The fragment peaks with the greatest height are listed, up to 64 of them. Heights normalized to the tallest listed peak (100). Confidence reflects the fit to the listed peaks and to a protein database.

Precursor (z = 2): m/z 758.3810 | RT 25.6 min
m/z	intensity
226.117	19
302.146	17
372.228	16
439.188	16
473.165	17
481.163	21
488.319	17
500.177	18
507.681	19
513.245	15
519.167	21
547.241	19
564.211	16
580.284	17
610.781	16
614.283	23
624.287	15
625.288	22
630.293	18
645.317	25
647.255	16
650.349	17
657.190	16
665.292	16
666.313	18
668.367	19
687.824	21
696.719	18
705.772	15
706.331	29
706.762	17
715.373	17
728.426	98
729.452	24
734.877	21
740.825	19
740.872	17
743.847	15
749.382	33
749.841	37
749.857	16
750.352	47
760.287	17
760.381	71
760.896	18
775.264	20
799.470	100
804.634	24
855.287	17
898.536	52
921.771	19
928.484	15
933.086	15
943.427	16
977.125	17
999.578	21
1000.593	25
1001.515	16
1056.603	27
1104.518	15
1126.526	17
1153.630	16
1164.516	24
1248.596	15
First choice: SEGAN(deam)GTVATAAIQPK
Reliability: 0.75
Neutral mass: 1514.747 Da
Labelled peaks:
226.117	19	?
302.146	17	?
372.228	16	y_3
439.188	16	?
473.165	17	?
481.163	21	?
488.319	17	?
500.177	18	?
507.681	19	?
513.245	15	?
519.167	21	?
547.241	19	?
564.211	16	?
580.284	17	?
610.781	16	?
614.283	23	?
624.287	15	?
625.288	22	?
630.293	18	?
645.317	25	?
647.255	16	?
650.349	17	y_14^2
657.190	16	?
665.292	16	?
666.313	18	?
668.367	19	?
687.824	21	?
696.719	18	?
705.772	15	?
706.331	29	?
706.762	17	?
715.373	17	?
728.426	98	y_7
729.452	24	?
734.877	21	?
740.825	19	?
740.872	17	?
743.847	15	?
749.382	33	precursor-18^2
749.841	37	?
749.857	16	?
750.352	47	?
760.287	17	?
760.381	71	?
760.896	18	?
775.264	20	?
799.470	100	y_8
804.634	24	?
855.287	17	?
898.536	52	y_9
921.771	19	?
928.484	15	?
933.086	15	?
943.427	16	?
977.125	17	?
999.578	21	y_10
1000.593	25	?
1001.515	16	?
1056.603	27	y_11
1104.518	15	?
1126.526	17	b_13-18
1153.630	16	y_12-18
1164.516	24	?
1248.596	15	?

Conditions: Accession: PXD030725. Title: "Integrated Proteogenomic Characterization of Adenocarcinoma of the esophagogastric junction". The biological material was derived from Homo sapiens. Peptides were generated by digestion with trypsin. The peptides were measured on autoflex.